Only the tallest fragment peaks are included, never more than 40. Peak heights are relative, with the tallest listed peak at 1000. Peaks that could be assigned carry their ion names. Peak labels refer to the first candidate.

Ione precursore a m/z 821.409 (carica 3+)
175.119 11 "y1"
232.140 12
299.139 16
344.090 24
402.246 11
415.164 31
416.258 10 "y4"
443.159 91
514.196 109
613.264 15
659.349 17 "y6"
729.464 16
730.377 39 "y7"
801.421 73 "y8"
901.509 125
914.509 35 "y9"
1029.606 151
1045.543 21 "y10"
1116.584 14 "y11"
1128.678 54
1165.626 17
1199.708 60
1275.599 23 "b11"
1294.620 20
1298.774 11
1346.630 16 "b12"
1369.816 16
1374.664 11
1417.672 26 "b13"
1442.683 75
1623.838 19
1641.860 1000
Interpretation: [+43.0058]-VKADRDEASPYAAMLAAQDVAAR
Confidence: 30%
Precursor neutral mass: 2461.205 Da

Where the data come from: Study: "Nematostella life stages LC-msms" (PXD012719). organism=Nematostella vectensis. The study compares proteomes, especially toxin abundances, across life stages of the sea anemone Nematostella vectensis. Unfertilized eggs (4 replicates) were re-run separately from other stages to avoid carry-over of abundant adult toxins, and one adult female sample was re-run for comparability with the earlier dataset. The enzyme used for digestion was trypsin. Measurements were performed with Q Exactive as the instrument. The peak lists were processed by MaxQuant, which moves fragments of known charge to their 1+ m/z.